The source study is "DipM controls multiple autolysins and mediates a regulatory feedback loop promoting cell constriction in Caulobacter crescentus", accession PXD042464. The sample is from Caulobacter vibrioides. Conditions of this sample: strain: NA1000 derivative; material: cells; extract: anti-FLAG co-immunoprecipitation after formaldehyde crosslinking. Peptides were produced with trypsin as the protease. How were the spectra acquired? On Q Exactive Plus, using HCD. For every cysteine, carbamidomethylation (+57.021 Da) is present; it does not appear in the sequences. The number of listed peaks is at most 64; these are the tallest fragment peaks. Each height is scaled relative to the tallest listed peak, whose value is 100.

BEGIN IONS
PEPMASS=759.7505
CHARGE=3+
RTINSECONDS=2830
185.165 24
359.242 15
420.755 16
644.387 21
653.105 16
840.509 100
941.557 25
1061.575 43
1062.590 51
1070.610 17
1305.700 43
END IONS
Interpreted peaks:
840.509 y7+
941.557 y8+
644.387 y5+
1070.610 y9+
420.755 y7++
359.242 y3+
Match: PKHLEVVTSDTETPVWVALR (probable)
PTMs: none
Calculated monoisotopic mass: 2276.2165 Da
Intensity explained: 52%
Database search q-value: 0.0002
Protein: Serine acetyltransferase (CCNA_02734, A0A0H3CBB9)
Position in protein: 13-32
Protein's organism: Caulobacter vibrioides
Measured neutral mass: 2276.230 Da